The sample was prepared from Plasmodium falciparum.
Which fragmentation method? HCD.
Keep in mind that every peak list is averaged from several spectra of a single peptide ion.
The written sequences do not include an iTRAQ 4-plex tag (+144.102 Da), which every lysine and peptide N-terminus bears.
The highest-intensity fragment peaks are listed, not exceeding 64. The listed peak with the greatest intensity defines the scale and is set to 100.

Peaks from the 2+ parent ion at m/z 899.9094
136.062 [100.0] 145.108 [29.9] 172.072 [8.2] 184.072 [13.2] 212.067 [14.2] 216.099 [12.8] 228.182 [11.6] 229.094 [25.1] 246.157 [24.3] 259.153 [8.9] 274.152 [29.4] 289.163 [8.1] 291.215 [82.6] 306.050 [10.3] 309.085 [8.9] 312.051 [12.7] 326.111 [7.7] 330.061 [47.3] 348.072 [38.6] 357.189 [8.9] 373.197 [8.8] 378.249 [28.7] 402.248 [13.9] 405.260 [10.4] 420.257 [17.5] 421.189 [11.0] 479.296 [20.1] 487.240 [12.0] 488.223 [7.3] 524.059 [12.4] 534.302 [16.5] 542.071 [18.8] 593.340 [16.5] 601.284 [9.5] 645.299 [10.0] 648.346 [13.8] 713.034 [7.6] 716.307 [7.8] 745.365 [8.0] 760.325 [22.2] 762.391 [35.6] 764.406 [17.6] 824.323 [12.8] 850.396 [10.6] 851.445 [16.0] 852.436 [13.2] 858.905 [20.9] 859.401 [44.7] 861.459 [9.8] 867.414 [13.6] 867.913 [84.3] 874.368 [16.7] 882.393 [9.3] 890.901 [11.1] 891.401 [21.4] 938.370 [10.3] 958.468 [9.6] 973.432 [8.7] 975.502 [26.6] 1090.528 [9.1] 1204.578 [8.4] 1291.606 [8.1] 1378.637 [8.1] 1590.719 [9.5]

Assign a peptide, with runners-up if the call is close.
1. EM(+15.99)SSNDNVNNNEK, probability 99%

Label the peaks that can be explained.
867.913 → parent-CH4SO++
291.215 → y1
762.391 → y5
145.108 → whole tag
274.152 → b1
975.502 → y7
246.157 → a1
760.325 → b6-CH4SO
891.401 → parent-NH3++
420.257 → y2
874.368 → b7-CH4SO
534.302 → y3
402.248 → y2-H2O
648.346 → y4
824.323 → b6
890.901 → parent-H2O++
421.189 → b2
938.370 → b7
645.299 → b5-CH4SO
861.459 → y6
958.468 → y7-NH3
1090.528 → y8
357.189 → b2-CH4SO
973.432 → b8-CH4SO
1204.578 → y9
1291.606 → y10
1378.637 → y11
745.365 → y5-NH3

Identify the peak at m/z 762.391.
The ion observed at m/z 762.391 is y5. It represents the last 5 residues (NNNEK), charge 1+.